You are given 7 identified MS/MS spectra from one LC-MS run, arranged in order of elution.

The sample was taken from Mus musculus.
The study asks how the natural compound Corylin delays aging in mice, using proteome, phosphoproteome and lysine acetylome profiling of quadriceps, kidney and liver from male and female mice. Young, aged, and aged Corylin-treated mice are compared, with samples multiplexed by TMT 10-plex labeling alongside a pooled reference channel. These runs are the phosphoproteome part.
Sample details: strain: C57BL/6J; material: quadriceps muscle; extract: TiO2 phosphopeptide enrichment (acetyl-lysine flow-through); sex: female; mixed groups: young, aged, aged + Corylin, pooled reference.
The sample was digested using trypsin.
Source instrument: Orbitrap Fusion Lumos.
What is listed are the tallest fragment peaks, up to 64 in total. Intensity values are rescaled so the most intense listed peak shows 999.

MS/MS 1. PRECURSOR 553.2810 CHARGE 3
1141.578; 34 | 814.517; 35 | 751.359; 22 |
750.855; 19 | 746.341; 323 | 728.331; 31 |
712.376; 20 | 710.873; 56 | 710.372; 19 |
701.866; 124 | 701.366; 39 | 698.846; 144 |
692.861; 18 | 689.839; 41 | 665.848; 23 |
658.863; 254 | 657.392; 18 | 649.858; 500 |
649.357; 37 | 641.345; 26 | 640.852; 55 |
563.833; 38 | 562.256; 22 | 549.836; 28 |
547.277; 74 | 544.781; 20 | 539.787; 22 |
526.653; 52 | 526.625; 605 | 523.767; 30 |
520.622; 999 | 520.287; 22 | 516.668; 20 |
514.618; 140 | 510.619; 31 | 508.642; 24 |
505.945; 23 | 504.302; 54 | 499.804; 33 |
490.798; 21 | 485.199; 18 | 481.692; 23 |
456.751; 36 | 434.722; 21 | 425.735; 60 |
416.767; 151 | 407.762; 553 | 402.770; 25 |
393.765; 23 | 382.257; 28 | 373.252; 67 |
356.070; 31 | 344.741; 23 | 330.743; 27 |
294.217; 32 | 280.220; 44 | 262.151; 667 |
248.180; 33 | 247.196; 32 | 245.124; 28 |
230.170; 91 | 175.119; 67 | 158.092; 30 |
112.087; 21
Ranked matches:
#1 [TMT6plex]-K[TMT6plex]TGS[Phospho]PSQGDSR, probability 99%
What each peak is: 112.087 [immonium R-NH3], 158.092 [y1-NH3], 175.119 [y1], 230.170 [whole tag], 245.124 [y2-NH3], 262.151 [y2], 294.217 [b1++], 344.741 [b2++], 373.252 [b3++], 407.762 [b4-H3PO4++], 456.751 [b4++], 485.199 [int PSQGD], 499.804 [b6-H3PO4++], 520.622 [parent-H3PO4+++], 539.787 [b6-H2O++], 547.277 [parent-H2O+++], 562.256 [y5], 563.833 [b7-H3PO4++], 649.858 [b9-H3PO4++], 689.839 [b9-H2O++], 698.846 [b9++], 728.331 [y7-H2O], 746.341 [y7], 814.517 [b4-H3PO4]

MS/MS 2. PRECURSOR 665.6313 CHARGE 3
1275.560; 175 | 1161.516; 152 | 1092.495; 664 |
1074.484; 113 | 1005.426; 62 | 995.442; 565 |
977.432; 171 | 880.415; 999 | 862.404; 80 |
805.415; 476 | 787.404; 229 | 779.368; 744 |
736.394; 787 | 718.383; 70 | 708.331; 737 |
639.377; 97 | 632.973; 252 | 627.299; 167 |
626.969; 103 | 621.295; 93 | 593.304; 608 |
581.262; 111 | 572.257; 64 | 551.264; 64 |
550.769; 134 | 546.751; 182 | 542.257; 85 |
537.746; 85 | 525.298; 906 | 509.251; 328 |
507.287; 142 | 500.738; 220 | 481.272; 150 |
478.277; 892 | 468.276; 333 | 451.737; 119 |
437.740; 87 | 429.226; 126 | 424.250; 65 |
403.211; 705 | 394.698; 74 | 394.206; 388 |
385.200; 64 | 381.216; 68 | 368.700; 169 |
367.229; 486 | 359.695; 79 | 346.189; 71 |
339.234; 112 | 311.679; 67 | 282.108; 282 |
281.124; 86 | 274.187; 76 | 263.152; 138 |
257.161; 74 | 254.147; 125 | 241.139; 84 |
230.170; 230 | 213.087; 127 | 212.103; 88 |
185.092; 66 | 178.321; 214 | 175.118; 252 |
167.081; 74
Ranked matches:
#1 [TMT6plex]-HTGPNSPDT[Phospho]AN[Deamidated]DGFVR, probability 90%
What each peak is: 167.081 [int SP-H2O], 175.118 [y1], 185.092 [int SP], 212.103 [int PN], 213.087 [int PD], 230.170 [whole tag], 254.147 [b3-H2O++], 257.161 [y2-NH3], 263.152 [b3++], 274.187 [y2], 311.679 [b4++], 339.234 [a1], 359.695 [b5-H2O++], 367.229 [b1], 368.700 [b5++], 403.211 [b6-H2O++], 451.737 [b7-H2O++], 468.276 [b2], 478.277 [y4], 507.287 [b3-H2O], 509.251 [b8-H2O++], 525.298 [b3], 537.746 [y10-H3PO4++], 581.262 [y11-H3PO4++], 593.304 [y5], 632.973 [parent-H3PO4+++], 708.331 [y6], 718.383 [b5-H2O], 736.394 [b5], 779.368 [y7], 805.415 [b6-H2O], 862.404 [y8-H3PO4], 977.432 [y9-H3PO4], 1074.484 [y10-H3PO4], 1161.516 [y11-H3PO4], 1275.560 [y12-H3PO4]

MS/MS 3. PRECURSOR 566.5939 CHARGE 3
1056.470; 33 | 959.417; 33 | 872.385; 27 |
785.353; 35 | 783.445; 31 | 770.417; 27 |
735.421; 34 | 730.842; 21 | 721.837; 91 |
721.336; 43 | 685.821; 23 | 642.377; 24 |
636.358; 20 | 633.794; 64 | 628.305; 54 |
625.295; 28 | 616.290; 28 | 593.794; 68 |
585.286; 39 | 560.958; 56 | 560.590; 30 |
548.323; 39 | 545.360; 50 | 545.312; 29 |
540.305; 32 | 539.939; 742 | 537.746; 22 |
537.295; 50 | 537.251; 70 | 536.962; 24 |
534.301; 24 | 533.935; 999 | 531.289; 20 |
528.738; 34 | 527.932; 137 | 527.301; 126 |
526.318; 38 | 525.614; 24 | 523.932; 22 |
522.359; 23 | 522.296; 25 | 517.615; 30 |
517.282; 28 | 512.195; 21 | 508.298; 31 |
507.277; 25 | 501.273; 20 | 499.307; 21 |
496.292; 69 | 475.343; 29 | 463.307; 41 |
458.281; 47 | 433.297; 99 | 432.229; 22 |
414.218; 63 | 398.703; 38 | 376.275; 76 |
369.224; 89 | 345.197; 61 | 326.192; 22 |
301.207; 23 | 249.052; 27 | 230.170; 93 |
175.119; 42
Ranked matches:
#1 [TMT6plex]-N[Deamidated]S[Phospho]LPSSC[Methylthio]QRPPR, probability 90%
What each peak is: 175.119 [y1], 230.170 [whole tag], 345.197 [b1], 369.224 [y3], 414.218 [b2-H3PO4], 508.298 [y4-NH3], 512.195 [b2], 527.301 [b3-H3PO4], 528.738 [y9-NH3++], 533.935 [parent-H3PO4+++], 537.251 [y9++], 560.590 [parent-H2O+++], 585.286 [y10-NH3++], 593.794 [y10++], 616.290 [b9-H3PO4++], 628.305 [y11-H3PO4++], 636.358 [y5-NH3], 785.353 [y6-NH3], 872.385 [y7-NH3], 959.417 [y8-NH3], 1056.470 [y9-NH3]

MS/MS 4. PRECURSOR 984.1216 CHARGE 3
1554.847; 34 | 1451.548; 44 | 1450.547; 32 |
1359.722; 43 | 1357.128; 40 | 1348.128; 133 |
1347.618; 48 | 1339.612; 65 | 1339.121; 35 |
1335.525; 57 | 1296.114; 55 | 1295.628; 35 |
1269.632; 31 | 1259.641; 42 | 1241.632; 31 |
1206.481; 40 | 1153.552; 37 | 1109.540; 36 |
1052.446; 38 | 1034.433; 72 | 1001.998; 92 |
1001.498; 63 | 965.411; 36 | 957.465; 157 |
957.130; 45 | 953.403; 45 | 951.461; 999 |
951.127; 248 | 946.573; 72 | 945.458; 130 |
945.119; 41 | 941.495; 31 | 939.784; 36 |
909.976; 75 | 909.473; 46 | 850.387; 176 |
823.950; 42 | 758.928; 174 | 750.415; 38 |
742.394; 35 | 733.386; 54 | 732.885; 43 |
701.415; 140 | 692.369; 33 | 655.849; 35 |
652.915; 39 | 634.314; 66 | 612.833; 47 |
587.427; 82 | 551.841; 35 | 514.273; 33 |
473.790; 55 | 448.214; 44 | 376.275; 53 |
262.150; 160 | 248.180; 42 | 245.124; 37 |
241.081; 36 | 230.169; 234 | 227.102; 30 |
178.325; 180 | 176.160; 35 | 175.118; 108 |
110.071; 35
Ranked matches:
#1 [TMT6plex]-K[TMT6plex]FPDRLADDEGDS[Phospho]DSESVGQ[Deamidated]SR via the M+1 peak, probability 90%
What each peak is: 175.118 [y1], 230.169 [whole tag], 245.124 [y2-NH3], 262.150 [y2], 448.214 [y4], 473.790 [b4++], 551.841 [b5++], 587.427 [b1], 634.314 [y6], 701.415 [b8++], 750.415 [b9-NH3++], 758.928 [b9++], 850.387 [y8], 909.473 [b12++], 909.976 [b12++ isotope], 946.573 [b4], 951.127 [parent-H3PO4+++], 951.461 [parent-H3PO4+++ isotope], 953.403 [y18-H3PO4++], 965.411 [y9], 1001.498 [b14-H3PO4++], 1001.998 [b14-H3PO4++ isotope], 1034.433 [y10-H3PO4], 1109.540 [b16-H3PO4++], 1206.481 [y12-H3PO4], 1335.525 [y13-H3PO4], 1339.121 [b21-H3PO4++], 1339.612 [b21-H3PO4++ isotope], 1450.547 [y14-H3PO4], 1451.548 [y14-H3PO4 isotope]

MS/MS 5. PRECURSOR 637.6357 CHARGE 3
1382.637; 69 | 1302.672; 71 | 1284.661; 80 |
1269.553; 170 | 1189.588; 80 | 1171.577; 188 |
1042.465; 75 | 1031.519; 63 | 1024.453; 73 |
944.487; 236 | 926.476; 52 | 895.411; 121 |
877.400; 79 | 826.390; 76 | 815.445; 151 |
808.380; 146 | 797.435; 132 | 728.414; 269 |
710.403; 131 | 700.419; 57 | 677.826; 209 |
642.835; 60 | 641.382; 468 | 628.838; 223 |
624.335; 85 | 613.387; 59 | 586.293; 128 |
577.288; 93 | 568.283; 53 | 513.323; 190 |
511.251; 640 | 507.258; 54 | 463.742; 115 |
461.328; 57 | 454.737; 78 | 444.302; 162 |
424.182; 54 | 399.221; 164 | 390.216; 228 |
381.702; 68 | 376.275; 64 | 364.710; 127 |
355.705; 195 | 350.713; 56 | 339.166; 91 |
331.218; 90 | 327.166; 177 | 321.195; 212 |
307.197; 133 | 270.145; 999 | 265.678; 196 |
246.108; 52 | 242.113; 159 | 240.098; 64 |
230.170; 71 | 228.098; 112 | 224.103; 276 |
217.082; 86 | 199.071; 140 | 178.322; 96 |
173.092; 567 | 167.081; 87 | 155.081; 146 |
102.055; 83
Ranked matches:
#1 [TMT6plex]-TLS[Phospho]QSSESGTLPSGPPG, probability 99%
What each peak is: 102.055 [immonium E], 155.081 [y2-H2O], 173.092 [y2], 199.071 [int SE-H2O], 217.082 [int SE], 224.103 [int PSG-H2O], 228.098 [int SGT-H2O], 230.170 [whole tag], 242.113 [int PSG], 246.108 [int SGT], 270.145 [y3], 327.166 [y4], 331.218 [b1], 339.166 [int PSGP], 399.221 [int TLPS], 444.302 [b2], 511.251 [y6], 513.323 [b3-H3PO4], 624.335 [y7], 641.382 [b4-H3PO4], 728.414 [b5-H3PO4], 808.380 [b5-H2O], 815.445 [b6-H3PO4], 826.390 [b5], 895.411 [b6-H2O], 944.487 [b7-H3PO4], 1024.453 [b7-H2O], 1031.519 [b8-H3PO4], 1042.465 [b7], 1189.588 [b10-H3PO4], 1269.553 [b10-H2O], 1302.672 [b11-H3PO4], 1382.637 [b11-H2O]

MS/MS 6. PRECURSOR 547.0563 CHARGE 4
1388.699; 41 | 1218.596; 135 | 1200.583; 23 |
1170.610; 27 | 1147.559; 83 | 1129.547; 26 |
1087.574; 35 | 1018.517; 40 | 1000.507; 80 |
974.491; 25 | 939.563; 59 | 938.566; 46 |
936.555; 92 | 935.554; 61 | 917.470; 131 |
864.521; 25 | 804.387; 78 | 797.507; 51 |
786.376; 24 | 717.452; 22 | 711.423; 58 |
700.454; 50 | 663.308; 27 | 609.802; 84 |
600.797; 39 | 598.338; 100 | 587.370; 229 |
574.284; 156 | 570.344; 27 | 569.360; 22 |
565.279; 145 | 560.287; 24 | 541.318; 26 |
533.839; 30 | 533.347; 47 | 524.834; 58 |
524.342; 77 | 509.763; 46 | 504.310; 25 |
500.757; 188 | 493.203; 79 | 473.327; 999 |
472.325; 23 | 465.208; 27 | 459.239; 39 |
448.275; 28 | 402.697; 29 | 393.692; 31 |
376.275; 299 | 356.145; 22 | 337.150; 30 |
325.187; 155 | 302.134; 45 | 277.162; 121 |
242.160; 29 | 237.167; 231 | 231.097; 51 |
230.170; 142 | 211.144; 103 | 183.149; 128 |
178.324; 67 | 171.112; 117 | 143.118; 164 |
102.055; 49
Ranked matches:
#1 VAPEEHPTLLTEAPLNPK[TMT6plex], probability 99%
What each peak is: 102.055 [immonium E], 143.118 [a2], 171.112 [b2], 183.149 [int PL-CO], 211.144 [int PL], 230.170 [whole tag], 231.097 [int TE], 237.167 [y2++], 302.134 [int TEA], 325.187 [int PLN], 356.145 [int PEE], 376.275 [y1], 465.208 [int EHPT], 473.327 [y2], 493.203 [int PEEH], 569.360 [y3-H2O], 570.344 [y3-NH3], 587.370 [y3], 663.308 [b6], 700.454 [y4], 797.507 [y5], 974.491 [b9], 1087.574 [b10], 1170.610 [b11-H2O], 1388.699 [b13]

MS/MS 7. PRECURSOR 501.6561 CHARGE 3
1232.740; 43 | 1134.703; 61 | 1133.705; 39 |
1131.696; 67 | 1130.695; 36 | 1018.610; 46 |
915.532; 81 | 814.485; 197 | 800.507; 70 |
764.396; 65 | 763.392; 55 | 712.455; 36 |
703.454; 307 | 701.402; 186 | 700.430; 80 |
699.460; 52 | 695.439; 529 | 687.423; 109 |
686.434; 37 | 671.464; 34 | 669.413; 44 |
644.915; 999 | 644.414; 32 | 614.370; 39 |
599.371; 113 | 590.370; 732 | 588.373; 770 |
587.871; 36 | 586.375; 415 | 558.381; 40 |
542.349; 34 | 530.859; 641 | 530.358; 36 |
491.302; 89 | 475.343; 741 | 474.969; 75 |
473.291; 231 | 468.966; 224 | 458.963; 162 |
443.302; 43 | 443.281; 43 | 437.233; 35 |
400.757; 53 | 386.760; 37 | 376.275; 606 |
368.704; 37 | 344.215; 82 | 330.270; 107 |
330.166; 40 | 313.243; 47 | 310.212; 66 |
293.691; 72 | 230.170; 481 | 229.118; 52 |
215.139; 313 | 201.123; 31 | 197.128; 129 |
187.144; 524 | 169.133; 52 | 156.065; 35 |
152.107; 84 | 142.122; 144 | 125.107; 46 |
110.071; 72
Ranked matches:
#1 LTLDK[TMT6plex]LDVK[TMT6plex], probability 99%
What each peak is: 187.144 [a2], 197.128 [b2-H2O], 201.123 [int LD-CO], 215.139 [b2], 229.118 [int LD], 230.170 [whole tag], 310.212 [b3-H2O], 330.166 [int TLD], 376.275 [y1], 400.757 [b5++], 473.291 [int DK[TMT6plex]], 475.343 [y2], 530.859 [y5++], 586.375 [int LDK[TMT6plex]], 588.373 [y6++], 590.370 [y3], 644.915 [y7++], 686.434 [y4-NH3], 687.423 [int TLDK[TMT6plex]], 695.439 [y8++], 699.460 [int LDK[TMT6plex]L], 701.402 [int DK[TMT6plex]LD], 703.454 [y4], 800.507 [b5]